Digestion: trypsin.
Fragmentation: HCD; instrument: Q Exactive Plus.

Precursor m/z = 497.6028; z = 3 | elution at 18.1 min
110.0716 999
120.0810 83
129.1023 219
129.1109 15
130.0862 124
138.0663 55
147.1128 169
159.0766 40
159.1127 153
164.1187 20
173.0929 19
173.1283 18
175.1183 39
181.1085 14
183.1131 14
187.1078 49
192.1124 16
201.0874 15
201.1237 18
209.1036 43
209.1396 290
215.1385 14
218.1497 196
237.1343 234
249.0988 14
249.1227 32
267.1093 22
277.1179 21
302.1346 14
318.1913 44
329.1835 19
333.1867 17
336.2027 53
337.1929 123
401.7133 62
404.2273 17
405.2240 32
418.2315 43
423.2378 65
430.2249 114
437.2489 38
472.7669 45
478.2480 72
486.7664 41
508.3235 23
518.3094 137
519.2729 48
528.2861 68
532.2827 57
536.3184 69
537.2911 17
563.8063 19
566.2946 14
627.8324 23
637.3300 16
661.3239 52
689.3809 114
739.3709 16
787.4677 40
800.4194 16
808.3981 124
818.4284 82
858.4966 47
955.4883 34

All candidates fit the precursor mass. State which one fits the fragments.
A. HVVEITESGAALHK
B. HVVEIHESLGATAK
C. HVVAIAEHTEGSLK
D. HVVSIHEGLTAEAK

HVVSIHEGLTAEAK, candidate D. Count the b and y ions that match: 4 for A, 6 for B, 4 for C and 19 for D.

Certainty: secure, 99%
Peak labels: 110.07 is imm(H), 209.14 is a(2), 237.13 is b(2), 129.10 is y(1)-18, 218.15 is y(2), 147.11 is y(1), 518.31 is b(5)-18, 130.09 is y(1)-17, 337.19 is b(6)(2+), 430.22 is b(8)(2+), 689.38 is y(7), 818.43 is y(8), 478.25 is y(9)(2+), 536.32 is b(5), 528.29 is b(10)-18(2+), 423.24 is b(4), 401.71 is b(7)(2+), 336.20 is b(3), 519.27 is y(5), 318.19 is b(3)-18, 418.23 is y(4), 486.77 is b(9)(2+), 437.25 is VSIH internal, 955.49 is y(9), 405.22 is b(4)-18, 627.83 is y(12)(2+), 508.32 is a(5), 267.11 is HE internal, 563.81 is b(11)-18(2+), 173.09 is TA internal, 329.18 is y(3)-18, 201.12 is y(2)-17, 537.29 is b(10)(2+), 637.33 is b(12)(2+), 800.42 is y(8)-18, 201.09 is AE internal, 249.10 is HE-18 internal, 215.14 is LT internal, 302.13 is TAE internal
Looks chimeric with: SVFEQASAR (2+, m/z 497.75): 175.12 is y(1), 187.11 is b(2), 333.19 is y(3), 404.23 is y(4), 532.28 is y(5), 661.32 is y(6), 808.40 is y(7)